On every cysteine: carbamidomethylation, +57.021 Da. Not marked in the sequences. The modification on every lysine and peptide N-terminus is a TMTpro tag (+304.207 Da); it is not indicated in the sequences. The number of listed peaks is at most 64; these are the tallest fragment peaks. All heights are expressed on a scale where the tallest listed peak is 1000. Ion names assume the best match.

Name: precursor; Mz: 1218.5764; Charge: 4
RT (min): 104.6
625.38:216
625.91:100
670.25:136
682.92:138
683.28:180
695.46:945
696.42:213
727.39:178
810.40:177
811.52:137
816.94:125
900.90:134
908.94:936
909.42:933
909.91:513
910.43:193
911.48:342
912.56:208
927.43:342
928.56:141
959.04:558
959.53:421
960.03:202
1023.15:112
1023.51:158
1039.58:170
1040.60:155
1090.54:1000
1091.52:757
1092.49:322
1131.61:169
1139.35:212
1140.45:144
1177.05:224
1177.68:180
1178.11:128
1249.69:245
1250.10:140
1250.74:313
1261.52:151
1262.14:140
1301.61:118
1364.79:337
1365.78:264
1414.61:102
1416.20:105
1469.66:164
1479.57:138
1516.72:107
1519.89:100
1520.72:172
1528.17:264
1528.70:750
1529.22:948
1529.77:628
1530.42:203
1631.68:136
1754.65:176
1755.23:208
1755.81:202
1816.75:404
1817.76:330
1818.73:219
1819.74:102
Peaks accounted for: 695.46 (y3), 810.40 (y4), 911.48 (y5), 1039.58 (y6), 1249.69 (y8), 625.38 (y8++), 1364.79 (y9), 682.92 (y9++), 959.04 (y14++), 1023.15 (y15++), 1177.05 (y17++), 1250.10 (y18++), 1479.57 (y22++), 1528.70 (y23++), 670.25 (b3), 927.43 (b5), 1090.54 (b6), 1301.61 (b8), 1516.72 (b10), 1816.75 (b12), 908.94 (b12++), 909.42 (b5-H2O), 696.42 (y3 isotope), 912.56 (y5 isotope), 928.56 (b5 isotope), 1091.52 (b6 isotope), 1365.78 (y9 isotope), 1817.76 (b12 isotope)
ID: MAYQEYPNSQNWPEDTNFCFQPEQVVDPIQTDPFK, 0.99
Share of listed intensity explained: 57%
Protein's organism: Homo sapiens
Neutral mass: 4870.276 Da

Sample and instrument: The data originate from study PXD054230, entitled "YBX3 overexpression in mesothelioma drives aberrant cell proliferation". The origin of the sample is Homo sapiens. Recorded for this sample: material: cultured cells; mixed conditions: mesothelioma patient-derived cell lines 7T, 8T, 13T and healthy primary control cells. Proteolysis: trypsin. Setup: Orbitrap Fusion Lumos, CID. Low-resolution MS/MS; allow 0.5 m/z on fragment masses.